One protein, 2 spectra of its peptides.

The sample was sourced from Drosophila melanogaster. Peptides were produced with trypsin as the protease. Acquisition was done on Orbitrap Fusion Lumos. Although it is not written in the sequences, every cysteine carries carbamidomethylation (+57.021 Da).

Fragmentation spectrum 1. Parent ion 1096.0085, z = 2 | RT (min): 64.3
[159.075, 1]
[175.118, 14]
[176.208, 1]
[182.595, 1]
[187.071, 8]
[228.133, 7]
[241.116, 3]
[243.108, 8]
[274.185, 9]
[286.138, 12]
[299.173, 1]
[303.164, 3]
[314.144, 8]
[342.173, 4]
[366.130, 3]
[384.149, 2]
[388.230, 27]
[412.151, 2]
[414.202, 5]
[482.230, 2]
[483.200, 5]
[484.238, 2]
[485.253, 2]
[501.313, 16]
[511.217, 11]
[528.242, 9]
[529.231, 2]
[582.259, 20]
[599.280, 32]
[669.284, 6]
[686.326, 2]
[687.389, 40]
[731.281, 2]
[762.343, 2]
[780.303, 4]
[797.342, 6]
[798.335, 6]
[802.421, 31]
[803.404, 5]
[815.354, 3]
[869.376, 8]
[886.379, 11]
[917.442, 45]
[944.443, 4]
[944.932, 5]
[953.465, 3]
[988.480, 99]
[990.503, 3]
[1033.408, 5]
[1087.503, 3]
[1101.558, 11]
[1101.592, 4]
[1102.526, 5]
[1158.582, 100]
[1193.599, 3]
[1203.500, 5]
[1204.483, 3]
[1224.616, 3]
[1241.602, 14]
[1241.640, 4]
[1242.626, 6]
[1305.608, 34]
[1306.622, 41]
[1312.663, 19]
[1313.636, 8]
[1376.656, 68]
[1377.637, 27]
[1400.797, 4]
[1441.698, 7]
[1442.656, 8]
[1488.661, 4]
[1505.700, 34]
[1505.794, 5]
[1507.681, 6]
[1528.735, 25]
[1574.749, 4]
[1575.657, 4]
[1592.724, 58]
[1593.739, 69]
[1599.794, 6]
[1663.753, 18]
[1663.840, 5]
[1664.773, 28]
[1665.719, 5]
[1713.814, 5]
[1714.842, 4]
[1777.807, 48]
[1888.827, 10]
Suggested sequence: DAVQNASEAM[+15.9949]GLADDWLNVR (99%)
Peaks accounted for:
- a2, 159.075
- y1, 175.118
- b2, 187.071
- int(VQ), 228.133
- int(QN), 243.108
- y2, 274.185
- b3, 286.138
- int(QNA), 314.144
- int(VQN), 342.173
- y3, 388.230
- b4, 414.202
- y4, 501.313
- b5-NH3, 511.217
- b5, 528.242
- b6-NH3, 582.259
- b6, 599.280
- b7-NH3, 669.284
- y5, 687.389
- b8-H2O, 797.342
- b8-NH3, 798.335
- y6, 802.421
- b8, 815.354
- b9-NH3, 869.376
- b9, 886.379
- y7, 917.442
- y17-H2O++, 944.443
- y17-NH3++, 944.932
- y8, 988.480
- b10, 1033.408
- p-NH3++, 1087.503
- y9, 1101.558
- y10, 1158.582
- y11, 1305.608
- y11 13C, 1306.622
- y12-CH4SO, 1312.663
- y12, 1376.656
- y13-CH4SO, 1441.698
- y13-NH3, 1488.661
- y13, 1505.700
- y14-CH4SO, 1528.735
- y14-H2O, 1574.749
- y14, 1592.724
- y14 13C, 1593.739
- y15, 1663.753
- y16-CH4SO, 1713.814
- y16, 1777.807
- y17-NH3, 1888.827

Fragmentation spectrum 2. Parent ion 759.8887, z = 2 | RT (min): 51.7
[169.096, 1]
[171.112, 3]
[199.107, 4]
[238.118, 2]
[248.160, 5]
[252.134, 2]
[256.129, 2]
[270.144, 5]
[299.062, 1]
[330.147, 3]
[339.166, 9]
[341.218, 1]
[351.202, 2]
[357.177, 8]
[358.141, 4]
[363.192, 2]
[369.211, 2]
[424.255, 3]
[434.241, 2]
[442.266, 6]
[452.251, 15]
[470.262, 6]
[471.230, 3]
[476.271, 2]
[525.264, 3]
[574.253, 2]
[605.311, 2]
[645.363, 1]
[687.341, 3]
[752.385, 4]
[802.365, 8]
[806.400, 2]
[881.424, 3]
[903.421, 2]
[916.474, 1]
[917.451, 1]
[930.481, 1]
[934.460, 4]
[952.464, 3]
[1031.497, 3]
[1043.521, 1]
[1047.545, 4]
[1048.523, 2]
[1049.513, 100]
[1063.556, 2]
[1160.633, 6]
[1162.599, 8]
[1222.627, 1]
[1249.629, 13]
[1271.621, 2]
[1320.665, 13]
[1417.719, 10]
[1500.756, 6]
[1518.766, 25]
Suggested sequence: TPASLPAEFEIDTK (99%)
Peaks accounted for:
- int(PA), 169.096
- a2, 171.112
- b2, 199.107
- int(PAS-H2O), 238.118
- y2, 248.160
- b3-H2O, 252.134
- int(PAS), 256.129
- b3, 270.144
- b4-H2O, 339.166
- b4, 357.177
- int(PASL), 369.211
- a5, 442.266
- b5-H2O, 452.251
- b5, 470.262
- y4, 476.271
- y9++, 525.264
- int(PAEFE), 574.253
- y5, 605.311
- y6, 752.385
- y7, 881.424
- y8-H2O, 934.460
- y8, 952.464
- y9-H2O, 1031.497
- y9, 1049.513
- y10, 1162.599
- y11, 1249.629
- b12, 1271.621
- y12, 1320.665
- y13, 1417.719
- p, 1518.766

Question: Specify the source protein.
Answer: Filamin-A (cher, Q9VEN1).